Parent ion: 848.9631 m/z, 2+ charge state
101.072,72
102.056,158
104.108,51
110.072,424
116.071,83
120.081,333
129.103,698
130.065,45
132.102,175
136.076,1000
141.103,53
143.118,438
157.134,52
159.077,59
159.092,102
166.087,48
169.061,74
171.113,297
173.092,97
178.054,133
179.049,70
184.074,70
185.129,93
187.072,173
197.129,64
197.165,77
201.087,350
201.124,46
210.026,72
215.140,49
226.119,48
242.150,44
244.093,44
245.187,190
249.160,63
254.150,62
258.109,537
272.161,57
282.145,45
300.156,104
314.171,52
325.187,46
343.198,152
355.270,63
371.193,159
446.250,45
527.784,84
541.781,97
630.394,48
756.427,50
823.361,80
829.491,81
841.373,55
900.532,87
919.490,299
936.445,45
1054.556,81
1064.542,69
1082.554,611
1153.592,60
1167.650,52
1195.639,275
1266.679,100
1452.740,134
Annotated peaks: 136.076 (Y immonium), 1082.554 (b10), 258.109 (int. AEG), 919.490 (b9), 1195.639 (b11), 245.187 (y2), 132.102 (y1), 371.193 (int. IAEG), 102.056 (E immonium), 1452.740 (b14), 300.156 (int. EGL), 1266.679 (b12), 541.781 (b10++), 1054.556 (a10), 1064.542 (b10-H2O), 355.270 (b3), 254.150 (int. LGT-H2O), 272.161 (int. LGT), 1167.650 (a11), 314.171 (int. IAE), 756.427 (b8), 282.145 (int. EGL-H2O), 244.093 (int. EGG)
Sequence: KILGTEGGYYIAEGLL
Estimated probability: 0.99
Formula: C79H125N17O24 | Matched intensity: 47% | Backbone bonds with an ion: 8 of 15 | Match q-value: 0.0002 | Order not fixed by the main ion series: K1-L3, G4-G8, E13-G14

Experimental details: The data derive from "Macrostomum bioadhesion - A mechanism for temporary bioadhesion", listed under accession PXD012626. organism=Macrostomum lignano. Experimental condition: strain: DV1; material: tail tissue; extract: deglycosylated. Peptides were generated by digestion with Lys-N. Run on Q Exactive, fragmented with HCD.